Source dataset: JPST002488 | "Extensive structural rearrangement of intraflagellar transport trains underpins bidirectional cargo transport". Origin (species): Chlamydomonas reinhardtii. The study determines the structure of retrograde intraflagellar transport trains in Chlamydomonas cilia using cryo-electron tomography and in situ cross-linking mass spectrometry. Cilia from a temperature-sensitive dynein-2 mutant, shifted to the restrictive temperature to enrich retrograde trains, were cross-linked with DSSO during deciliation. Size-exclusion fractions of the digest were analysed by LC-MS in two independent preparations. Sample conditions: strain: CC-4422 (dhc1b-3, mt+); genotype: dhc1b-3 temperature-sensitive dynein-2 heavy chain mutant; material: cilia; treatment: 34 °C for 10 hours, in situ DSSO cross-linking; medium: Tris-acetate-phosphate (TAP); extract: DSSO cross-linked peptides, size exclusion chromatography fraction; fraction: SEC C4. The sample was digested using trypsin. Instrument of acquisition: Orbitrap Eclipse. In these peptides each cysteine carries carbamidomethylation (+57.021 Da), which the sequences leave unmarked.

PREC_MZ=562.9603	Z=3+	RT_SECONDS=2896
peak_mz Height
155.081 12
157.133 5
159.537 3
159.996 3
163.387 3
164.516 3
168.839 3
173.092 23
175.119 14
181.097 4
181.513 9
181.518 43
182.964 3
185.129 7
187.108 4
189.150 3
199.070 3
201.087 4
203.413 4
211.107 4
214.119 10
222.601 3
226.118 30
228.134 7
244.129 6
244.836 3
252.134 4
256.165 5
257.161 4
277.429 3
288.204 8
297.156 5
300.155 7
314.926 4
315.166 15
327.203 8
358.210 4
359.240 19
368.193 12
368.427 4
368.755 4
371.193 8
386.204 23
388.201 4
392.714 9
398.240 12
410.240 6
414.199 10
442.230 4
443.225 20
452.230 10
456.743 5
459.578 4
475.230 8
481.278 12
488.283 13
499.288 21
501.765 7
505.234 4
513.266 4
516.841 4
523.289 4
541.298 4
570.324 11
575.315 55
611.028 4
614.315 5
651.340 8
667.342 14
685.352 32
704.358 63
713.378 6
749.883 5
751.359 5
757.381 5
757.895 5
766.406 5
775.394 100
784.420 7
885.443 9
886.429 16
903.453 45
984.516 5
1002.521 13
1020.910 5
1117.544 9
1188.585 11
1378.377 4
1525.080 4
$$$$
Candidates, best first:
1. ATAAALADVQAESEALR (very strong, 99%)
Mods: none
Elemental formula: C70H119N21O27
Theoretical neutral mass: 1685.8584 Da
Precursor mass error: +0.4 ppm
Explained intensity: 77%
Cleavages seen: 15 of 16
Protein match: Uncharacterized protein (CHLRE_07g317850v5, A8I6L8)
Species: Chlamydomonas reinhardtii
Fragment annotation:
y1	175.119
y2	288.204
y3	359.240
y4	488.283
y5	575.315
y6	704.358
y7	775.394
y7 2+	388.201
y8	903.453
y8 2+	452.230
y9	1002.521
y9 2+	501.765
y10	1117.544
y11	1188.585
y12 2+	651.340
y15 2+	757.895
b2	173.092
b3	244.129
b4	315.166
b5	386.204
b6	499.288
b7	570.324
b8	685.352
b9	784.420
y7-H2O	757.381
y8-H2O	885.443
y8-NH3	886.429
y8-H2O 2+	443.225
y9-H2O	984.516
b2-H2O	155.081
b3-H2O	226.118
b4-H2O	297.156
b5-H2O	368.193
b6-H2O	481.278
b8-H2O	667.342
b9-H2O	766.406
a5	358.210
internal AL-CO	157.133
internal AL	185.129
internal AE	201.087
internal AAA	214.119
internal VQ	228.134
internal AAL	256.165
internal LAD	300.155
internal AAAL	327.203
internal ALAD	371.193
internal ADVQ	414.199